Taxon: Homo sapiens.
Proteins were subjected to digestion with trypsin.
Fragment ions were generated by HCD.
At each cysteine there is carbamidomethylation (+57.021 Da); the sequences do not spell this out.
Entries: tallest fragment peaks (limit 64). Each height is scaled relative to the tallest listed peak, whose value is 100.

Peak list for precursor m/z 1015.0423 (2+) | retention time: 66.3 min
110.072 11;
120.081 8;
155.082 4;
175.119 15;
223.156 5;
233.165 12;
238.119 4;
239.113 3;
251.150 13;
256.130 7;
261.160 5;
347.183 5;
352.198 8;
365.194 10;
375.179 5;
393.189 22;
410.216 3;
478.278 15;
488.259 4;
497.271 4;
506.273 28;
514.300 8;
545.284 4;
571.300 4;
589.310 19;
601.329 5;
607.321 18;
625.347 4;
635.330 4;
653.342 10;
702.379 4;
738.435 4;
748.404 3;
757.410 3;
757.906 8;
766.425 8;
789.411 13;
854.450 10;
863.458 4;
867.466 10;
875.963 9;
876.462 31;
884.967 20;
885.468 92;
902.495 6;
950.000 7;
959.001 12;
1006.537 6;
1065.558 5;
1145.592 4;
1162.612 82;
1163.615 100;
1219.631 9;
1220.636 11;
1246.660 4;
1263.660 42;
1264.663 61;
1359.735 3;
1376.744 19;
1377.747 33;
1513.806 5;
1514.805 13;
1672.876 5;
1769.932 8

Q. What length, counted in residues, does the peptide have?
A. The peptide is 18 residues long.

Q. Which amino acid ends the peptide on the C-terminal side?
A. R = arginine.

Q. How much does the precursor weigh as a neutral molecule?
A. (m/z − 1.00728) × 2 = 2028.070 Da.

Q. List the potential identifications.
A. LFPGTHLTPYLSTSPLER
Match confidence: 0.99

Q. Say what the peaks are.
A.
- y1, 175.119
- y4, 514.300
- y5, 601.329
- y6, 702.379
- y7, 789.411
- y8, 902.495
- y9, 1065.558
- y10, 1162.612
- y11, 1263.660
- y12, 1376.744
- y13, 1513.806
- y13²⁺, 757.410
- y16²⁺, 884.967
- b2, 261.160
- b6, 653.342
- b7, 766.425
- b8, 867.466
- b16²⁺, 863.458
- y4-NH3, 497.271
- y8-NH3, 885.468
- y10-NH3, 1145.592
- y16-H2O²⁺, 875.963
- b6-H2O, 635.330
- a2, 233.165
- a6, 625.347
- a7, 738.435
- precursor-NH3²⁺, 1006.537
- internal-PG, 155.082
- internal-HL-CO, 223.156
- internal-PGT-H2O, 238.119
- internal-TH, 239.113
- internal-HL, 251.150
- internal-PGT, 256.130
- internal-THL, 352.198
- internal-PGTH, 393.189
- internal-PGTHL, 506.273
- internal-PGTHLT, 607.321
- imm H, 110.072
- imm F, 120.081
- y10 isotope, 1163.615
- y11 isotope, 1264.663

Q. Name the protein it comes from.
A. Histone deacetylase 4 (HDAC4, P56524), residues 387 to 404.

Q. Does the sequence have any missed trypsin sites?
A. None were missed.

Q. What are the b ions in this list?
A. b2, b6, b7, b8 and b16.

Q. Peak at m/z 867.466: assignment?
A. m/z 867.466 corresponds to b8, i.e. the first 8 residues (LFPGTHLT), charge 1+.